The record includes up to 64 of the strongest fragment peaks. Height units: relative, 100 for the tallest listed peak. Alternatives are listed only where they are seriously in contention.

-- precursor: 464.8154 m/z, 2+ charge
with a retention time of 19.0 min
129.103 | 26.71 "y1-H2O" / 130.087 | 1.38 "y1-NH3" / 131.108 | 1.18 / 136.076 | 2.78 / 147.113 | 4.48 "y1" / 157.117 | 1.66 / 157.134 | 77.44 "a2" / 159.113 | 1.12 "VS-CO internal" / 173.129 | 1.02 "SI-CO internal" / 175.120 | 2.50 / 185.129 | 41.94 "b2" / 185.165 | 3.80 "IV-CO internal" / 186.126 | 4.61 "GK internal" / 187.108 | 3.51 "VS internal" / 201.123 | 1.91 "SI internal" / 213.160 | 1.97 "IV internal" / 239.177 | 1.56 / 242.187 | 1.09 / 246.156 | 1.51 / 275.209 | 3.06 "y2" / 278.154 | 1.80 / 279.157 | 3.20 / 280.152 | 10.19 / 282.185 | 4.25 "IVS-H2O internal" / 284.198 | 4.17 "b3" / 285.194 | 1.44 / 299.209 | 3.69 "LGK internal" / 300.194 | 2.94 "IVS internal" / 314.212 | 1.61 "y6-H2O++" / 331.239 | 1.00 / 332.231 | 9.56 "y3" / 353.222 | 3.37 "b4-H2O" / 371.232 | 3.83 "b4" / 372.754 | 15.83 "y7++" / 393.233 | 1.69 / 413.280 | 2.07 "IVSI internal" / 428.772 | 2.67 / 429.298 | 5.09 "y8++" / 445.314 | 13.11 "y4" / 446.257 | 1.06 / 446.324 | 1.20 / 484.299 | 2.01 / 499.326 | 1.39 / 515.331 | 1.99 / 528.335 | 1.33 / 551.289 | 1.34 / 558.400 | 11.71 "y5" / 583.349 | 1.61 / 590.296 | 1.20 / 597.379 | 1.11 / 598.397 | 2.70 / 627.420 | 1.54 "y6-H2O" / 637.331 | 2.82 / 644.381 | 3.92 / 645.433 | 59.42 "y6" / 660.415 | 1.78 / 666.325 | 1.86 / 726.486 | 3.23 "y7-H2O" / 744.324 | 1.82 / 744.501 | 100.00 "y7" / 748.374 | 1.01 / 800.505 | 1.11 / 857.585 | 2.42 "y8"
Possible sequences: {"AIVSILGKK": "99%"}
Modified residues: none; Mass error: +4.9 ppm; Share of listed intensity explained: 87%; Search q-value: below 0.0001; Protein's organism: Nitratidesulfovibrio vulgaris

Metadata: Species listed for the study: Nitratidesulfovibrio vulgaris str. Hildenborough and Methanococcus maripaludis S2. Recorded for this sample: material: whole cells; medium: CCMA medium, anaerobic, 37 °C; time: stationary phase. The peptides result from digestion with trypsin. The spectra come from Orbitrap Exploris 480, and fragmentation was by HCD.